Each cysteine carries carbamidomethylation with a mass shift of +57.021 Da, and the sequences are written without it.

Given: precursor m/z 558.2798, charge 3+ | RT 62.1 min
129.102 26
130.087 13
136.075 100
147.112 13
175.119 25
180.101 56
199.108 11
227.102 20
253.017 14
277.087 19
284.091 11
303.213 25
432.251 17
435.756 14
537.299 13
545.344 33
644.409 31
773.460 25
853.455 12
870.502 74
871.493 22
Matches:
1. IM[Oxidation]ESYYPEVLEKR (prob. 0.99)
PTMs: oxidation on M2 | Chemical formula: C75H117N17O24S | Precursor mass error: -0.1 ppm | Backbone bonds with an ion: 7 of 12 | From protein: Alanine--tRNA ligase (alaS, Q04JW5) | Organism: Streptococcus pneumoniae | Measured neutral mass: 1671.818 Da | Order not fixed by the main ion series: I1-Y6
Annotated peaks: imm(Y) = 136.075, y1 = 175.119, int(PE-CO) = 199.108, int(PE) = 227.102, int(M[Oxidation]E) = 277.087, y2 = 303.213, y3 = 432.251, y7++ = 435.756, y4 = 545.344, y5 = 644.409, y6 = 773.460, y7 = 870.502

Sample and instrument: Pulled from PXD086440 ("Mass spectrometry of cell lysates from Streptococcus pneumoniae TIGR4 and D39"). Species listed for the study: Streptococcus pneumoniae TIGR4 and Streptococcus pneumoniae D39. Sample conditions: strain: TIGR4; genotype: wild type; material: cell lysate; extract: size-exclusion fractions 4-5, >10 kDa, SDS-PAGE band. Proteins were proteolysed with trypsin. Mass spectrometer used: Q Exactive HF.